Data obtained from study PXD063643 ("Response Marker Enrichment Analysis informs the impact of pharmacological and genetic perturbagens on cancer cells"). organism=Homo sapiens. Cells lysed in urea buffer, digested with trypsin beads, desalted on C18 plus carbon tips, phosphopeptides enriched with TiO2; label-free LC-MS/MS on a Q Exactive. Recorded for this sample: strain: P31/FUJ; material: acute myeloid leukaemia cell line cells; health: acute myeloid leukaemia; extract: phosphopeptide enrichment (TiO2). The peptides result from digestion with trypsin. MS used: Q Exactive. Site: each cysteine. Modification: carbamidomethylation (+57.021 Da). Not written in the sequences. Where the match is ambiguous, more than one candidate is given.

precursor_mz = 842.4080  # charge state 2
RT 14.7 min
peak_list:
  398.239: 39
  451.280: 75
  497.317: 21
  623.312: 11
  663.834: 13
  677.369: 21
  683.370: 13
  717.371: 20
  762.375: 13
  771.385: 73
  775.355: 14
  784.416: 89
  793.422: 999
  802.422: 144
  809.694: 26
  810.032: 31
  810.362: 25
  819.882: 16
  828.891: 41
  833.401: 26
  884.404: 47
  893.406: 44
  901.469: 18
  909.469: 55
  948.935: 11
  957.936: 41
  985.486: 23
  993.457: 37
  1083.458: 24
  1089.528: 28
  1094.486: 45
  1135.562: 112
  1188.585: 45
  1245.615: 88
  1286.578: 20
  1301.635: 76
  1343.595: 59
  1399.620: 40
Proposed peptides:
1. RKPS(+79.97)PEPEGEVGPPK (0.99)
Elemental formula: C70H115N20O26P
Calculated monoisotopic mass: 1682.8029 Da
Share of listed intensity explained: 69%
Cleavages seen: 7 of 14
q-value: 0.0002
Taxon: Homo sapiens
Precursor neutral mass: 1682.801 Da
Annotation: y4+ at 398.239; y5+ +V at 497.317; y7+ +GE at 683.370; y9+ +PE at 909.469; y11+ +PE at 1135.562; y13+ +PS(+79.97) at 1399.620; b6+ at 775.355; b11+ at 1286.578; b12+ +G at 1343.595; y13-H3PO4+ at 1301.635; b4-H3PO4+ at 451.280; b6-H3PO4+ at 677.369; b10-H3PO4+ at 1089.528; b11-H3PO4+ at 1188.585; b12-H3PO4+ at 1245.615; b12-H3PO4++ at 623.312; precursor-H3PO4++ at 793.422; precursor-H2O++ at 833.401